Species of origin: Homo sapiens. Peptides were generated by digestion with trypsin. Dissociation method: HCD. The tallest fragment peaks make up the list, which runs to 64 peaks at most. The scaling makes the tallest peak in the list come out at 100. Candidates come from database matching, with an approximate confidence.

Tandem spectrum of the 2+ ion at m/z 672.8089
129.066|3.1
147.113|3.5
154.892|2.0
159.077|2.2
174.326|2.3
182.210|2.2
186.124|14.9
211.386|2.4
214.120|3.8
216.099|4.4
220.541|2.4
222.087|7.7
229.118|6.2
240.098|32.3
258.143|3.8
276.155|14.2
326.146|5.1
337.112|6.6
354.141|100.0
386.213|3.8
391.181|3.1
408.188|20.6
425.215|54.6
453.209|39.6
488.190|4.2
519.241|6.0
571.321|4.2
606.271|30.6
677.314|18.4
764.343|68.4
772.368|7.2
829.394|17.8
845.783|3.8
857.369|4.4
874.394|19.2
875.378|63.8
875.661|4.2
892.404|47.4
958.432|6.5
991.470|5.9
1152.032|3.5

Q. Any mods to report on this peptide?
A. Yes, it bears cyclisation to pyroglutamate on the N-terminus.

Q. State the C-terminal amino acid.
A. It is lysine (K).

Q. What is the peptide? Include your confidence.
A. [-17.0265]-QQNVQSASQDEK
Probability: 99%

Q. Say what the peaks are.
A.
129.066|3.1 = ?
147.113|3.5 = y1
154.892|2.0 = ?
159.077|2.2 = int(SA)
174.326|2.3 = ?
182.210|2.2 = ?
186.124|14.9 = int(NV-CO)
211.386|2.4 = ?
214.120|3.8 = int(NV)
216.099|4.4 = int(QS)
220.541|2.4 = ?
222.087|7.7 = b2-H2O
229.118|6.2 = ?
240.098|32.3 = b2
258.143|3.8 = y2-H2O
276.155|14.2 = y2
326.146|5.1 = a3
337.112|6.6 = b3-NH3
354.141|100.0 = b3
386.213|3.8 = ?
391.181|3.1 = y3
408.188|20.6 = ?
425.215|54.6 = a4
453.209|39.6 = b4
488.190|4.2 = ?
519.241|6.0 = y4
571.321|4.2 = ?
606.271|30.6 = y5
677.314|18.4 = y6
764.343|68.4 = y7
772.368|7.2 = ?
829.394|17.8 = ?
845.783|3.8 = ?
857.369|4.4 = ?
874.394|19.2 = y8-H2O
875.378|63.8 = y8-NH3
875.661|4.2 = ?
892.404|47.4 = y8
958.432|6.5 = ?
991.470|5.9 = y9
1152.032|3.5 = ?

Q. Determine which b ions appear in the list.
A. b2, b3 and b4.

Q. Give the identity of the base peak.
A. For m/z 354.141, the assignment is b3: the first 3 residues (QQN), charge 1+.